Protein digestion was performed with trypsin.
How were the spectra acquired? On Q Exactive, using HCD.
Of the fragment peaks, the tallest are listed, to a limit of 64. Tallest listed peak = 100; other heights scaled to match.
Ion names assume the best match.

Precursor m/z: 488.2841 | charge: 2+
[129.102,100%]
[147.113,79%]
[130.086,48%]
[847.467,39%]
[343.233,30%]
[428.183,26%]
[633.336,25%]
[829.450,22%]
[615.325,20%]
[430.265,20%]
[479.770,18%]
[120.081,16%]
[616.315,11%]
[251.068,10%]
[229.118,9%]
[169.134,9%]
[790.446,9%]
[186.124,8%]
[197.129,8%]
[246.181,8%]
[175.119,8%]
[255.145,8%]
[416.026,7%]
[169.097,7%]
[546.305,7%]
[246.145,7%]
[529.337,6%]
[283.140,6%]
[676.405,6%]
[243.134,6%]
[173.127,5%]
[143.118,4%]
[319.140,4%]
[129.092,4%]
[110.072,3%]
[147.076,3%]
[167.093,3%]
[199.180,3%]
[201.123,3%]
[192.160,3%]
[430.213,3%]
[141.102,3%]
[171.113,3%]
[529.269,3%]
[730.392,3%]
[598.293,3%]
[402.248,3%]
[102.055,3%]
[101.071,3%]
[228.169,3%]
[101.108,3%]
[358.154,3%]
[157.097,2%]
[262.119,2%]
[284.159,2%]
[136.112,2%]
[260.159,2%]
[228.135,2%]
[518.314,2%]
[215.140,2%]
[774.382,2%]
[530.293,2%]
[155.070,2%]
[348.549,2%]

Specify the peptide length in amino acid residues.
9 residues.

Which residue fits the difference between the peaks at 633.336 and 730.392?
Observed difference: 97.056. Matching residue: proline (P). Residue mass: 97.053.

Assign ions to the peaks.
147.113 -> y1 | 246.181 -> y2 | 343.233 -> y3 | 430.265 -> y4 | 529.337 -> y5 | 676.405 -> y6 | 790.446 -> y7 | 847.467 -> y8 | 186.124 -> b2 | 546.305 -> b5 | 633.336 -> b6 | 730.392 -> b7 | 829.450 -> b8 | 129.102 -> y1-H2O | 130.086 -> y1-NH3 | 228.169 -> y2-H2O | 169.097 -> b2-NH3 | 283.140 -> b3-NH3 | 430.213 -> b4-NH3 | 615.325 -> b6-H2O | 616.315 -> b6-NH3 | 101.108 -> a1 | 479.770 -> prec-NH3++ | 169.134 -> internal-PV-CO | 197.129 -> internal-PV | 262.119 -> internal-NF | 284.159 -> internal-VSP | 319.140 -> internal-GNF | 120.081 -> imm F

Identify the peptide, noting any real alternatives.
KGNFVSPVK
Certainty: 0.99

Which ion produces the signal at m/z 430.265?
Ion: y4. m/z: 430.265. Corresponds to the last 4 residues (SPVK), charge 1+.